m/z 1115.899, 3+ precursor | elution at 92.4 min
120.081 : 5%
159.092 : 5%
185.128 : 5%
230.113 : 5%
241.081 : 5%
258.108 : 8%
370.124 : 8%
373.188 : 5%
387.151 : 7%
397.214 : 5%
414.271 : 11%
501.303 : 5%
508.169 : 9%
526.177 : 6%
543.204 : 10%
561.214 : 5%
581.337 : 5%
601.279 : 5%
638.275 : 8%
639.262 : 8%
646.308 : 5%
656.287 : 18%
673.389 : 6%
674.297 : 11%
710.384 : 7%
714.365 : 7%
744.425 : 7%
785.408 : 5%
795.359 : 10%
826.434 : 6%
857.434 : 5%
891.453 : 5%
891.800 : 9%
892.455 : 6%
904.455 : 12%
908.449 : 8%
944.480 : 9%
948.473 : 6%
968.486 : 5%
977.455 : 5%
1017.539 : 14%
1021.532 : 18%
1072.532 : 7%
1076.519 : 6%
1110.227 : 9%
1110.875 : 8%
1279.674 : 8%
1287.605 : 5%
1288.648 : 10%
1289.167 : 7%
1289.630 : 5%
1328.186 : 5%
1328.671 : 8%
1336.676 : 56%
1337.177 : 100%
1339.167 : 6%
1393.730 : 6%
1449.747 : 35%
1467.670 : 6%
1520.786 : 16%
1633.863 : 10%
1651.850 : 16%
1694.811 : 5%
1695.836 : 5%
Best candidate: QEESSLPPDNENKILPFQYVLC[+57.0215]AATSPAVK
How sure: highly likely
Source protein: Alpha-globin transcription factor CP2 (TFCP2, Q12800)
Position in protein: 51-80
Taxon: Homo sapiens
Stretches of unproven order: Q1-E2, P7-L15, P16-Q18, Y19-V20, A24-T25, P27-K30
Annotated peaks:
- 414.27: y4
- 501.30: y5
- 673.39: y7
- 744.43: y8
- 904.46: y9
- 1017.54: y10
- 1279.67: y12
- 1651.85: y15
- 826.43: y15++
- 258.11: b2
- 387.15: b3
- 561.21: b5
- 674.30: b6
- 1694.81: b15
- 1328.19: y24-NH3++
- 241.08: b2-NH3
- 370.12: b3-NH3
- 543.20: b5-H2O
- 656.29: b6-H2O
- 230.11: a2
- 646.31: a6
- 1110.23: precursor-NH3+++
- 373.19: PFQ internal
- 120.08: immonium F

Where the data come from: The sample is from Homo sapiens. The sample: extract: whole proteome; method: triplex SILAC (light/medium/heavy), basic reversed-phase fractionation, Q Exactive; silac mix: light DMSO, medium lenalidomide 1 uM, heavy lenalidomide 10 uM; fraction: 02. Proteins were cut into peptides with trypsin. Peptide fragmentation: HCD.